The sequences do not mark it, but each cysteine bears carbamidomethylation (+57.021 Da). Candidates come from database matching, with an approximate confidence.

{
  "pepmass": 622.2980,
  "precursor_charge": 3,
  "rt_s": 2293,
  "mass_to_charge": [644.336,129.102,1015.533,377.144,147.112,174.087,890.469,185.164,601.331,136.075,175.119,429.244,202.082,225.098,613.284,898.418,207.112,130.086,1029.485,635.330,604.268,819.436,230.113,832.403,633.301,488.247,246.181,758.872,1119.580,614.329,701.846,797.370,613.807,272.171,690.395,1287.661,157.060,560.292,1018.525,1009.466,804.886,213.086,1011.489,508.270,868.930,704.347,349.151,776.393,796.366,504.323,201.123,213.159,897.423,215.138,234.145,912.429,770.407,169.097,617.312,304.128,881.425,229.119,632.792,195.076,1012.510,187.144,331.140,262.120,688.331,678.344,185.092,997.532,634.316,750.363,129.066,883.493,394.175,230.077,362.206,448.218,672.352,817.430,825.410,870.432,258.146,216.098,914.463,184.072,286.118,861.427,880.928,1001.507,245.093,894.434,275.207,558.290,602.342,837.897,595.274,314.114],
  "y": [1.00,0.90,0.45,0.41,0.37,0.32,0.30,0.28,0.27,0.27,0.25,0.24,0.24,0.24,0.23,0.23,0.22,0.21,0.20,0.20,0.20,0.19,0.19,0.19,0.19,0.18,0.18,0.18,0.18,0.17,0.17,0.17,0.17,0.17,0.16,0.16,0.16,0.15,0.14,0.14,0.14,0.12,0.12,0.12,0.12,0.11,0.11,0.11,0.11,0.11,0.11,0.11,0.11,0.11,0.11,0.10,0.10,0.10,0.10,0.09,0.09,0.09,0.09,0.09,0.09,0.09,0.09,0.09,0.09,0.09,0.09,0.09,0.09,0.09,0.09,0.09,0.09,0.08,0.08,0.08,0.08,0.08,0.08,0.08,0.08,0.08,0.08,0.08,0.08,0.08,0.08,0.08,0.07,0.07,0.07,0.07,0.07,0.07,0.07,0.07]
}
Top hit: NSFNDPATQAEWTQKK (confidence 0.99)
Elemental formula: C81H121N23O28
Calculated mass: 1863.8751 Da
Mass error: -1.6 ppm
Share of listed intensity explained: 38%
Cleavages seen: 11 of 15
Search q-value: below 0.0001
Measured neutral mass: 1863.872 Da
Stretches of unproven order: N1-S2, P6-A7, W12-Q14
Annotated peaks: y11^2+ at 644.34, y1-18 at 129.10, internal-FND at 377.14, y1 at 147.11, a2 at 174.09, y7 at 890.47, b2 at 202.08, y1-17 at 130.09, y11-18^2+ at 635.33, y6 at 819.44, y14^2+ at 832.40, y13^2+ at 758.87, y9 at 1119.58, y12^2+ at 701.85, y5 at 690.40, y11 at 1287.66, y9^2+ at 560.29, y8 at 1018.53, b3 at 349.15, b3-18 at 331.14, y13-17^2+ at 750.36, b2-18 at 184.07, y8-17 at 1001.51, y2 at 275.21

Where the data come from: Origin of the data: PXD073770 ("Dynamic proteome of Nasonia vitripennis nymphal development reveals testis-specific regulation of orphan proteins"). The sample analysed here came from Nasonia vitripennis. The peptides come from proteins digested with trypsin. The mass spectrometer was Q Exactive HF.